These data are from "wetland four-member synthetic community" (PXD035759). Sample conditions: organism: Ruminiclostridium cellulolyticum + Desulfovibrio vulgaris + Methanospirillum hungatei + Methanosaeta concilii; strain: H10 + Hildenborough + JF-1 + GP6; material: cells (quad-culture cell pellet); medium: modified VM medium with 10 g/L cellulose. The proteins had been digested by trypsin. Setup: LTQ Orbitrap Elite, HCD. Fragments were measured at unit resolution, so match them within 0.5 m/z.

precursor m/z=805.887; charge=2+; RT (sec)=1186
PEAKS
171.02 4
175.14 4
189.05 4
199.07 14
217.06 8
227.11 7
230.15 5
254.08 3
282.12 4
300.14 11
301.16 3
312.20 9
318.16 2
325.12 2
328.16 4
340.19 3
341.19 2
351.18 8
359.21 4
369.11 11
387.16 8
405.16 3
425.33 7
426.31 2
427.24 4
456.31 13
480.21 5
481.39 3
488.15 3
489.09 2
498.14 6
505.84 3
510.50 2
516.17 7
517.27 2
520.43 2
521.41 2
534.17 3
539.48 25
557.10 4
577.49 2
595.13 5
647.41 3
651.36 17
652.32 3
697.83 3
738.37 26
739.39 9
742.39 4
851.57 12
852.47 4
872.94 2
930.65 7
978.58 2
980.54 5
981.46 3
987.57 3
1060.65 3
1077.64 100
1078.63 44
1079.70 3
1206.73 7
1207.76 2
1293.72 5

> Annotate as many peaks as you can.
ion	m/z
y1	175.14
y2	312.20
y3	425.33
y5	651.36
y6	738.37
y7	851.57
y8	980.54
y9	1077.64
y9^2	539.48
y10	1206.73
y11	1293.72
y11^2	647.41
b2	217.06
b3	318.16
b4	405.16
b5	534.17
y9-NH3	1060.65
b2-H2O	199.07
b3-H2O	300.14
b4-H2O	387.16
b5-H2O	516.17
b7-H2O	742.39
a2	189.05
b5-H2O M+1	517.27
y5 M+1	652.32
y6 M+1	739.39
y7 M+1	852.47
y8 M+1	981.46
y9 M+1	1078.63
y10 M+1	1207.76

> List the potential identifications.
ESTSEPEISPEIHR
Reliability: 0.99